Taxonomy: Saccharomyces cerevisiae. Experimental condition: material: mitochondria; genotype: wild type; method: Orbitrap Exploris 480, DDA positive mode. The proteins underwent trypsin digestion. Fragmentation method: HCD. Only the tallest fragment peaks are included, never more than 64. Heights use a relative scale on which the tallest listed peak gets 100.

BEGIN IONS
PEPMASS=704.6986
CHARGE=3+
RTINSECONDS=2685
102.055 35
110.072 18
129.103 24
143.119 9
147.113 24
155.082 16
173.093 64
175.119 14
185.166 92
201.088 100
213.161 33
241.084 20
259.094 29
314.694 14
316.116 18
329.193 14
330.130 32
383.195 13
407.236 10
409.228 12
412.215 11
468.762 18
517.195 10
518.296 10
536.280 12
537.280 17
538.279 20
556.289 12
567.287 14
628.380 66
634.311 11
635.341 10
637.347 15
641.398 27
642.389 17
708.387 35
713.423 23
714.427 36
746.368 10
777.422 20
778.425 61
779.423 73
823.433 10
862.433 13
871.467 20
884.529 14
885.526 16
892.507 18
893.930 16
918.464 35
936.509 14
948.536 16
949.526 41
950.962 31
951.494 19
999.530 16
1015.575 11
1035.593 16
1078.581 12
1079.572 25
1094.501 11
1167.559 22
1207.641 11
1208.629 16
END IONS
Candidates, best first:
1) VILTGHFLHNEEM(ox)FVGPR | very likely
Formula: C96H146N26O26S; Calculated monoisotopic mass: 2111.0622 Da; Precursor mass error: +5.6 ppm; Intensity explained: 18%; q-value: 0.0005; Taxon: Saccharomyces cerevisiae; Precursor neutral mass: 2111.074 Da
Peaks accounted for:
175.12,y1
329.19,y3
1094.50,y9
746.37,y12(2+)
893.93,y15(2+)
213.16,b2
1167.56,y10-64
185.17,a2
102.06,E immonium
110.07,H immonium
Likely interfering peptide: AEEEGIAAVEM(ox)LK [z=2] - y1 147.11, b2 201.09, b3 330.13, y3 407.24, y4 536.28, y7 777.42